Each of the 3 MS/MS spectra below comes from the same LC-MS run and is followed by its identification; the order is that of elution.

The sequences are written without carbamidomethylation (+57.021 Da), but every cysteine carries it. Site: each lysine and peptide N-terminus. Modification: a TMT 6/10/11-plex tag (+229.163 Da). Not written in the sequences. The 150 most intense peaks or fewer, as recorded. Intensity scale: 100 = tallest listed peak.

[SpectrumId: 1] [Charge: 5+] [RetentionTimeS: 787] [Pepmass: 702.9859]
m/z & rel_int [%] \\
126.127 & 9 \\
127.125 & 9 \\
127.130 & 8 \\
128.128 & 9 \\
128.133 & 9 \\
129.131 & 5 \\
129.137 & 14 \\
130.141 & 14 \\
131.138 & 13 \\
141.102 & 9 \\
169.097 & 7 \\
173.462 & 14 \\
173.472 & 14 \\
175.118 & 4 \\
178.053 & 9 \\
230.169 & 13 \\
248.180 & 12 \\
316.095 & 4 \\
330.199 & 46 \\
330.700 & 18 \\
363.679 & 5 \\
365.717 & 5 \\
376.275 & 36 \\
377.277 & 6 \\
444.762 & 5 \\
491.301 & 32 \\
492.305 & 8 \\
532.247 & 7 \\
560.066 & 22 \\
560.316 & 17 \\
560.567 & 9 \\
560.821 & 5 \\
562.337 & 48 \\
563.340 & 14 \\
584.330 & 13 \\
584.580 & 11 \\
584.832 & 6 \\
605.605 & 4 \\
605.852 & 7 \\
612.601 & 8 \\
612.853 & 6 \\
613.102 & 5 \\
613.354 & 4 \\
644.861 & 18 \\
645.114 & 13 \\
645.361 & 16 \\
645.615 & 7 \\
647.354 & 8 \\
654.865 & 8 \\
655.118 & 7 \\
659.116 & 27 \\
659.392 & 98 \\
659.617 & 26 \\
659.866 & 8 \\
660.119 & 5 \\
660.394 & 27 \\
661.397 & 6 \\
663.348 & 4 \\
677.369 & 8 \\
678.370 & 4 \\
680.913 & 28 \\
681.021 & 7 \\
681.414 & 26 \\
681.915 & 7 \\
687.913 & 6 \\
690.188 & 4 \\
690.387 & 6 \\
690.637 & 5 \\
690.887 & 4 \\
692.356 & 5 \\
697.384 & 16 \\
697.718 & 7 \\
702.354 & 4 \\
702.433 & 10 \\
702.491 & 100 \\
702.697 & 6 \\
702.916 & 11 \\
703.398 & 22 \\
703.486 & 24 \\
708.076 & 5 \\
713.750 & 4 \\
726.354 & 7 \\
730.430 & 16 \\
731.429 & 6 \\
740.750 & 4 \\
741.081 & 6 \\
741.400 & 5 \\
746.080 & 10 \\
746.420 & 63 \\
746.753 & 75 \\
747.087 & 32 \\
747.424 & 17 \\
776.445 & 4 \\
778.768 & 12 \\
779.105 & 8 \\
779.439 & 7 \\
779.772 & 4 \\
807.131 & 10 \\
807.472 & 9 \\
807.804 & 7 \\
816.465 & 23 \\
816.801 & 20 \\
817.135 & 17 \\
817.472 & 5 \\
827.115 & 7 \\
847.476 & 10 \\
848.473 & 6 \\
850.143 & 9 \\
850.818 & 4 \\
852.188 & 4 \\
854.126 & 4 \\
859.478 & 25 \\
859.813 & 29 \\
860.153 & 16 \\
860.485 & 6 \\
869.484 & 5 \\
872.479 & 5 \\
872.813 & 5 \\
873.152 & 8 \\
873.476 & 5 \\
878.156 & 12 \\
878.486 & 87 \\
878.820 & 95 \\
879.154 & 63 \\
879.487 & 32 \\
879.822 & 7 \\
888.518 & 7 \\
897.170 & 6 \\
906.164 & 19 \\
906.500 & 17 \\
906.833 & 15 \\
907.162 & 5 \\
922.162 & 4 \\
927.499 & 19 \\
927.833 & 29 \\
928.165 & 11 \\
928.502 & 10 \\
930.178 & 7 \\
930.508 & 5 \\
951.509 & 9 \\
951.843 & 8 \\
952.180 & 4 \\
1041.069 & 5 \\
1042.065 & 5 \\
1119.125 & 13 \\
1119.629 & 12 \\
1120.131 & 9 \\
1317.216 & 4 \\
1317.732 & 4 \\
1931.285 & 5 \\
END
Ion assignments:
376.28 y1 +K
491.30 y2 +D
562.34 y3 +A
659.39 y4 +P
330.20 y4^2+
730.43 y5 +A
365.72 y5^2+
888.52 b4
444.76 b4^2+
687.91 b6^2+ +EK
708.08 b13^3+
1119.13 b14^2+ +D
746.42 b14^3+
778.77 b15^3+ +P
816.47 b16^3+ +L
859.48 b17^3+ +E
1317.22 b18^2+ +G
878.49 b18^3+
927.50 b19^3+ +M[Oxidation]
141.10 PA-28 internal
169.10 PA internal
230.17 intact tag
126.13 reporter
127.13 reporter
127.13 reporter
128.13 reporter
128.13 reporter
129.13 reporter
129.14 reporter
130.14 reporter
131.14 reporter
330.70 y4^2+ M+1
377.28 y1 M+1
492.31 y2 M+1
563.34 y3 M+1
731.43 y5 M+1
746.75 b14^3+ M+1
747.09 b14^3+ M+2
747.42 b14^3+ M+3
779.11 b15^3+ M+1
779.44 b15^3+ M+2
779.77 b15^3+ M+3
816.80 b16^3+ M+1
817.14 b16^3+ M+2
817.47 b16^3+ M+3
859.81 b17^3+ M+1
860.15 b17^3+ M+2
860.49 b17^3+ M+3
878.82 b18^3+ M+1
879.15 b18^3+ M+2
879.49 b18^3+ M+3
927.83 b19^3+ M+1
928.17 b19^3+ M+2
928.50 b19^3+ M+3
1119.63 b14^2+ M+1
1120.13 b14^2+ M+2
Proposed sequence: GKEDEKPTRPPAQDPLEGM[Oxidation]APADK isolated at M+1
Conf.: secure
PTMs: oxidation on M19 | Chemical formula: C141[13C]16H257N35[15N]4O48S

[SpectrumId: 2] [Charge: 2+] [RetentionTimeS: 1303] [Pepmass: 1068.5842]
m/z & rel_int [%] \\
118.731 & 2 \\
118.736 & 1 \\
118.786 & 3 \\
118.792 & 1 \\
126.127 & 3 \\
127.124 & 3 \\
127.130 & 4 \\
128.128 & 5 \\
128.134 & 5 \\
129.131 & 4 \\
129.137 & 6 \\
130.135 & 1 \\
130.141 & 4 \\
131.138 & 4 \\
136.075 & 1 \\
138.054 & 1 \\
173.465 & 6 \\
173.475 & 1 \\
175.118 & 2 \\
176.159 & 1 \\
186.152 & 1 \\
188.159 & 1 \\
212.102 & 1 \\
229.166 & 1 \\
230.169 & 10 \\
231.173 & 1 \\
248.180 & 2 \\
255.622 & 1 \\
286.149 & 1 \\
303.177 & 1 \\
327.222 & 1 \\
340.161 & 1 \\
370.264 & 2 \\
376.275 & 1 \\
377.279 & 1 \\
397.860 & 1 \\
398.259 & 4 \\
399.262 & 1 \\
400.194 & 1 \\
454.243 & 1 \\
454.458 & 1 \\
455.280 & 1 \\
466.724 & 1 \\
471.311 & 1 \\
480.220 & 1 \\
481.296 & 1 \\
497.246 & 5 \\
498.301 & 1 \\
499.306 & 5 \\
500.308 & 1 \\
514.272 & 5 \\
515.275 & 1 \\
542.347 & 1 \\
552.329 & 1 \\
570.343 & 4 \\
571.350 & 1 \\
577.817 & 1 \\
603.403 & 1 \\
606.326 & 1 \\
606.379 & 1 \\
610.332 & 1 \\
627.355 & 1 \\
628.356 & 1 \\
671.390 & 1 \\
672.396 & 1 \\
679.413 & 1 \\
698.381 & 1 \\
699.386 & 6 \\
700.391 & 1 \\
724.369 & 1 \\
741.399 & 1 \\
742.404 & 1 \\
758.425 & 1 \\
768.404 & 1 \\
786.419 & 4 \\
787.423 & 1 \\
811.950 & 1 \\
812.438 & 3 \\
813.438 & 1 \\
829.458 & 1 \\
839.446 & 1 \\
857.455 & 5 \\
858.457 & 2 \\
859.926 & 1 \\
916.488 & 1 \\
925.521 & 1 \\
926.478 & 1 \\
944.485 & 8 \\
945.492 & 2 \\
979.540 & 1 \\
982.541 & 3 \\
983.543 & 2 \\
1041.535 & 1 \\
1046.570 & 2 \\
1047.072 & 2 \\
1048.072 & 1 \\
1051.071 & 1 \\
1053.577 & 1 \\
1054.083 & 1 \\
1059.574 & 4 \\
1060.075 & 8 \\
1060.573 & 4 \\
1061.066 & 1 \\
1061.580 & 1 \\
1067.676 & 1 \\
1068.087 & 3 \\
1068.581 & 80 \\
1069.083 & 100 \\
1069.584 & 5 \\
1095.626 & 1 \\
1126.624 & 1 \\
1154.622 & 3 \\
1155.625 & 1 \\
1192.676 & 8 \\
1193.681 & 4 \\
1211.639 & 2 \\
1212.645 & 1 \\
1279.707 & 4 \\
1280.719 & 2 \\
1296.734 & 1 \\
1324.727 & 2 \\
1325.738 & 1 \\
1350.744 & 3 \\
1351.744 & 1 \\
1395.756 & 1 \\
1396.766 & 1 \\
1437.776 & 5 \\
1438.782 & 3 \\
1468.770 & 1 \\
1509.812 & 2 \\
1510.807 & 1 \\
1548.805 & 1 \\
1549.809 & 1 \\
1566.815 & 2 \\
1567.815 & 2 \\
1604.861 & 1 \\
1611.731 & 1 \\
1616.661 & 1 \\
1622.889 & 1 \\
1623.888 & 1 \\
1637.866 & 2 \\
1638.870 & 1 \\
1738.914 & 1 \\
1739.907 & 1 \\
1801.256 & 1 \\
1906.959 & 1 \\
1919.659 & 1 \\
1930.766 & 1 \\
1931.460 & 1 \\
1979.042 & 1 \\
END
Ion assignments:
175.12 y1 +R
303.18 y2 +Q
514.27 y4 +PN
627.36 y5 +L
741.40 y6 +N
812.44 y7 +A
925.52 y8 +I
982.54 y9 +G
1095.63 y10 +I
1192.68 y11 +P
1279.71 y12 +S
1350.74 y13 +A
1437.78 y14 +S
1566.82 y15 +E
1637.87 y16 +A
1738.91 y17 +T
327.22 b1 +P
398.26 b2 +A
499.31 b3 +T
570.34 b4 +A
699.39 b5 +E
786.42 b6 +S
857.46 b7 +A
944.49 b8 +S
1041.54 b9 +P
1154.62 b10 +I
1211.64 b11 +G
1324.73 b12 +I
1395.76 b13 +A
1509.81 b14 +N
1622.89 b15 +L
286.15 y2-17
400.19 y3-17
497.25 y4-17
610.33 y5-17
724.37 y6-17
1548.81 y15-18
481.30 b3-18
552.33 b4-18
768.40 b6-18
839.45 b7-18
926.48 b8-18
370.26 a2
471.31 a3
542.35 a4
671.39 a5
758.43 a6
829.46 a7
916.49 a8
1126.62 a10
1296.73 a12
1059.57 prec-18^2+
1060.08 prec-17^2+
1068.58 prec^2+
212.10 PN internal
340.16 PNQ internal
230.17 intact tag
126.13 reporter
127.12 reporter
127.13 reporter
128.13 reporter
128.13 reporter
129.13 reporter
129.14 reporter
130.14 reporter
130.14 reporter
131.14 reporter
231.17 intact tag M+1
399.26 b2 M+1
500.31 b3 M+1
515.28 y4 M+1
571.35 b4 M+1
628.36 y5 M+1
672.40 a5 M+1
700.39 b5 M+1
742.40 y6 M+1
787.42 b6 M+1
813.44 y7 M+1
858.46 b7 M+1
945.49 b8 M+1
983.54 y9 M+1
1060.57 prec-17^2+ M+1
1061.07 prec-17^2+ M+2
1069.08 prec^2+ M+1
1069.58 prec^2+ M+2
1155.63 b10 M+1
1193.68 y11 M+1
1212.65 b11 M+1
1280.72 y12 M+1
1325.74 b12 M+1
1351.74 y13 M+1
1396.77 b13 M+1
1438.78 y14 M+1
1510.81 b14 M+1
1549.81 y15-18 M+1
1567.82 y15 M+1
1623.89 b15 M+1
1638.87 y16 M+1
1739.91 y17 M+1
Proposed sequence: PATAESASPIGIANLPNQR
Conf.: secure
PTMs: only the fixed ones | Chemical formula: C89[13C]4H155N26[15N]O30 | Termini: one end was not made by the enzyme

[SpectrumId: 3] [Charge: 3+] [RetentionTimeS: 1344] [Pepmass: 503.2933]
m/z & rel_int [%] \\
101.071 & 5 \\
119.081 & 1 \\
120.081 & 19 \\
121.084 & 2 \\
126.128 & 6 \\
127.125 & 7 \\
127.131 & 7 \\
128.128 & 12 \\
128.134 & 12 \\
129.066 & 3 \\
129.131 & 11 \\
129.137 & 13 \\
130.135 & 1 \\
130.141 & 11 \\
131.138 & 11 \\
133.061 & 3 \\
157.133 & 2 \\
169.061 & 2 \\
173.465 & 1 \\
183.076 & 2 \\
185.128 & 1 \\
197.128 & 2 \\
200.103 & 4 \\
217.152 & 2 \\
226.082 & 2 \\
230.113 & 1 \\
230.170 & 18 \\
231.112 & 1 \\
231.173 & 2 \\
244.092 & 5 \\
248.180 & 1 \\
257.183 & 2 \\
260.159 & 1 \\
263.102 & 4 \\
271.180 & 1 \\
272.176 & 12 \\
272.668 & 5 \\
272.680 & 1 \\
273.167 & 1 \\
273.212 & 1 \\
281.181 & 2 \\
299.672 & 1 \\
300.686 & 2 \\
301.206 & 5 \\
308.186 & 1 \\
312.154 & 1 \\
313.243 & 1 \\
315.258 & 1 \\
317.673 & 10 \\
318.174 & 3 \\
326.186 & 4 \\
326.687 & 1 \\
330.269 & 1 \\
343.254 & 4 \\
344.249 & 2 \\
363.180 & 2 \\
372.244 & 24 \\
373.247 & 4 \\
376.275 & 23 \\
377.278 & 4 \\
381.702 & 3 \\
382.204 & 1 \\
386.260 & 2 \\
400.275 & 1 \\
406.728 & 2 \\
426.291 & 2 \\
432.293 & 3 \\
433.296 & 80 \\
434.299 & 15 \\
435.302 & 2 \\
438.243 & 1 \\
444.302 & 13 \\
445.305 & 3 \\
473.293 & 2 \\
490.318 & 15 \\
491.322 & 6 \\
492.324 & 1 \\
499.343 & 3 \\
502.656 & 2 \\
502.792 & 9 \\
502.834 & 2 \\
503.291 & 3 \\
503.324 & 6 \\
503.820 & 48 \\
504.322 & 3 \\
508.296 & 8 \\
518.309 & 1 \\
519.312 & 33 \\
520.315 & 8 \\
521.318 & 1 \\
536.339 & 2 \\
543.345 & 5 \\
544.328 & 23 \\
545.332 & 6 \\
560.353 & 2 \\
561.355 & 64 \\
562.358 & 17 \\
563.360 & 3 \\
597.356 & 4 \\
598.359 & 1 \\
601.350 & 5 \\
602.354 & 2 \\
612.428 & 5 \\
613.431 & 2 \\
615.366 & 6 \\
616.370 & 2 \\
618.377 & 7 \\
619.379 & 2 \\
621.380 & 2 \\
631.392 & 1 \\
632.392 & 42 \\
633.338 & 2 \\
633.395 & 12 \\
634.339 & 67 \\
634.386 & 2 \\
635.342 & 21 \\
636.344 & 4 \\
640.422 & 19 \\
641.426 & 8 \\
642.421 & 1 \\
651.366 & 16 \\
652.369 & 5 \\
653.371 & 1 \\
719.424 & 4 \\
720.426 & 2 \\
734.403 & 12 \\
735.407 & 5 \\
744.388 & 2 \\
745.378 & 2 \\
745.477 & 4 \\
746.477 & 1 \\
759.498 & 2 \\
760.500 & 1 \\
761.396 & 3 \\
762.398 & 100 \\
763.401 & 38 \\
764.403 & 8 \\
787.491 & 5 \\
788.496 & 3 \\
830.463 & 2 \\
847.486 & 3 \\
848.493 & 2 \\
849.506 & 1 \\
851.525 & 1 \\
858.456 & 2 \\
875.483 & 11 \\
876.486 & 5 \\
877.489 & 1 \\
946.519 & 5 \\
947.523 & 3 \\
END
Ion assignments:
376.28 y1 +K
433.30 y2 +G
217.15 y2^2+
561.36 y3 +Q
281.18 y3^2+
632.39 y4 +A
745.48 y5 +L
301.21 b1 +A
372.24 b2 +A
519.31 b3 +F
634.34 b4 +D
762.40 b5 +Q
875.48 b6 +L
946.52 b7 +A
543.35 y3-18
544.33 y3-17
272.67 y3-17^2+
615.37 y4-17
308.19 y4-17^2+
744.39 b5-18
745.38 b5-17
858.46 b6-17
273.21 a1
344.25 a2
734.40 a5
847.49 a6
157.13 LA-28 internal
185.13 LA internal
200.10 AQ internal
244.09 DQ internal
263.10 FD internal
101.07 Imm-Q
120.08 Imm-F
230.17 intact tag
126.13 reporter
127.13 reporter
127.13 reporter
128.13 reporter
128.13 reporter
129.13 reporter
129.14 reporter
130.14 reporter
130.14 reporter
131.14 reporter
121.08 Imm-F M+1
231.17 intact tag M+1
273.17 y3-17^2+ M+1
373.25 b2 M+1
377.28 y1 M+1
434.30 y2 M+1
435.30 y2 M+2
520.32 b3 M+1
521.32 b3 M+2
545.33 y3-17 M+1
562.36 y3 M+1
563.36 y3 M+2
616.37 y4-17 M+1
633.40 y4 M+1
635.34 b4 M+1
636.34 b4 M+2
735.41 a5 M+1
746.48 y5 M+1
763.40 b5 M+1
764.40 b5 M+2
848.49 a6 M+1
876.49 b6 M+1
877.49 b6 M+2
947.52 b7 M+1
Proposed sequence: AAFDQLAQGK isolated at M+1
Conf.: secure
PTMs: only the fixed ones | Chemical formula: C62[13C]8H113N15[15N]2O19

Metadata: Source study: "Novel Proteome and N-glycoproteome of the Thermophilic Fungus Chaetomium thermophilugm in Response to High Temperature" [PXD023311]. Derived from Thermochaetoides thermophila. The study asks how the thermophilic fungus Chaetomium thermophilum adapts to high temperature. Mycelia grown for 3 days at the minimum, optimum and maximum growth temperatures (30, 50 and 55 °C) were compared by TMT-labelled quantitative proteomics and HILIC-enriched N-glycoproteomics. Sample conditions: strain: CGMCC 3.17990; material: mycelium; medium: CCM medium; time: 3 days growth; temperature: 30, 50 and 55 °C mixed in one TMT set; fraction: 10. The sample was digested using trypsin. Acquisition: HCD on Q Exactive Plus.